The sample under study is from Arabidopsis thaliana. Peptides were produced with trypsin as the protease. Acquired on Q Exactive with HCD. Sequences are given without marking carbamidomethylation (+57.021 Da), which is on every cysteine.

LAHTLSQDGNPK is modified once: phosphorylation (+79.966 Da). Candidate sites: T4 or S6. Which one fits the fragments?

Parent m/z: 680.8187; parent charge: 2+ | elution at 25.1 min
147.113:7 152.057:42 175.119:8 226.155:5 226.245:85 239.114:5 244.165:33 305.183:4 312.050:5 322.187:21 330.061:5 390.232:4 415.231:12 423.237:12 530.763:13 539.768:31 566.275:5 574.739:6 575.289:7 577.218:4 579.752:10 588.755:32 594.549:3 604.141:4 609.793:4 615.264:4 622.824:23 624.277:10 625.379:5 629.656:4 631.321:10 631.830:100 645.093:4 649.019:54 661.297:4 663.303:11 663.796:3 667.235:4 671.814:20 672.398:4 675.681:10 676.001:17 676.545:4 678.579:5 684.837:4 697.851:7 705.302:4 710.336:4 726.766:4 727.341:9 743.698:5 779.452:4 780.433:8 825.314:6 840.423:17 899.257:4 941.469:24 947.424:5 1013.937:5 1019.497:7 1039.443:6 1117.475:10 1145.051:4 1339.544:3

Modification site S6, peptide LAHTLS[Phospho]QDGNPK. The ion evidence from b4 at 423.237 and y7 at 825.314 matches a modified S6 and not a modification on T4.

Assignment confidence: firm
Peak assignments:
147.113: y1
226.155: y2-H2O
239.114: int. HT
244.165: y2
322.187: b3
415.231: y4
423.237: b4
539.768: y10-H3PO4^2+
575.289: y11-H3PO4^2+
579.752: y10-H2O^2+
588.755: y10^2+
615.264: y11-H2O^2+
624.277: y11^2+
631.830: parent-H3PO4^2+
671.814: parent-H2O^2+
727.341: y7-H3PO4
825.314: y7
840.423: y8-H3PO4
941.469: y9-H3PO4
1019.497: b10-H3PO4
1039.443: y9
1117.475: b10